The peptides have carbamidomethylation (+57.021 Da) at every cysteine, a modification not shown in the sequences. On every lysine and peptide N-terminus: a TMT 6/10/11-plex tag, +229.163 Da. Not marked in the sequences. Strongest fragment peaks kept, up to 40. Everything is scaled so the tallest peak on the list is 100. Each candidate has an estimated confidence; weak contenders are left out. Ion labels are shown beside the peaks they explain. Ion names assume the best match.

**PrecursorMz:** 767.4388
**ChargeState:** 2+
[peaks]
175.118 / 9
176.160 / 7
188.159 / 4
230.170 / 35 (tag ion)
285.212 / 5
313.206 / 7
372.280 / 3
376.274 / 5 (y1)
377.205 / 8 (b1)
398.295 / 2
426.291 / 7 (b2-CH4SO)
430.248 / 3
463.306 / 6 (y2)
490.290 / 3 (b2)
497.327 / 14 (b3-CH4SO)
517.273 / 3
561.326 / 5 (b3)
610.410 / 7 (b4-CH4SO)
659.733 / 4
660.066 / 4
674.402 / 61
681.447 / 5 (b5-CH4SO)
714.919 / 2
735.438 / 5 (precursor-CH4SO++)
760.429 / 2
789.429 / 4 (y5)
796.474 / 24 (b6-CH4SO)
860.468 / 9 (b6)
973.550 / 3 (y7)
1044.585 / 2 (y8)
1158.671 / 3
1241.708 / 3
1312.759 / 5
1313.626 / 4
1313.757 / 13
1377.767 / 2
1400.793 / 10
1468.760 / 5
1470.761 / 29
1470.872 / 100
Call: M(+15.99)LAIADPNSK
Match confidence: confident, 99%
Modified residues: oxidation on M1
Chemical formula: C61[13C]8H118N14[15N]2O20S
Monoisotopic mass: 1532.8638 Da
Matched intensity: 32%
From protein: EF-hand domain-containing protein (NEMVEDRAFT_v1g247005, A7SRU9)
Position in protein: 120-129
Organism: Nematostella vectensis
Order not fixed by the main ion series: I4-A5, P7-N8

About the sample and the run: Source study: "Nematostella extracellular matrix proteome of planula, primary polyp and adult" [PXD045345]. The sample under study is from Nematostella vectensis. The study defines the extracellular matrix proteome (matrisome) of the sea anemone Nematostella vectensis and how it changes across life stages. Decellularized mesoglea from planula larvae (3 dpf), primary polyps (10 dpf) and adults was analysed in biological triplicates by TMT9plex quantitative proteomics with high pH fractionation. Sample conditions: material: decellularized mesoglea (extracellular matrix). Digestion: trypsin. The mass spectrometer used for acquisition was Q Exactive.